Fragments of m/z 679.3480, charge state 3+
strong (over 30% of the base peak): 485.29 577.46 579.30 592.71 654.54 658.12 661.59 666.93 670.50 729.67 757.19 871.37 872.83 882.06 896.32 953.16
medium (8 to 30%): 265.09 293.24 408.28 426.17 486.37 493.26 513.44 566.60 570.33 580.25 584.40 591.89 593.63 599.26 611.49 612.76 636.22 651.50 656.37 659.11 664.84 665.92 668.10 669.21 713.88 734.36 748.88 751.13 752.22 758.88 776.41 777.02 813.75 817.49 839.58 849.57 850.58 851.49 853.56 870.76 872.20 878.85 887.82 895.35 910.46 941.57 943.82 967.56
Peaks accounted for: 485.29 = y4; 584.40 = y5; 941.57 = y8; 729.67 = y13++; 579.30 = b4; 910.46 = b7; 967.56 = b8; 612.76 = b10++; 670.50 = b11++; 776.41 = b13++; 486.37 = y4 iso1; 580.25 = b4 iso1
Putative peptide: FRC(+57.02)DPYAGKEDIVPQLK
Match confidence: 0.99
Elemental formula: C91H142N24O27S | Precursor error: +1.2 ppm | Share of listed intensity explained: 25% | Cleavages seen: 8 of 16 | Source protein: Myoferlin (Myof, Q69ZN7) | Location: 1387-1403 | Protein's organism: Mus musculus | Precursor neutral mass: 2035.022 Da | Order not fixed by the main ion series: F1-D4, P5-A7, P14-K17

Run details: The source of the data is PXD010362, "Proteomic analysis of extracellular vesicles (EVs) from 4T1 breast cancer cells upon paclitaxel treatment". Derived from Mus musculus. MS/MS acquired on LTQ Orbitrap Elite. Fragments were measured at unit resolution, so match them within 0.5 m/z.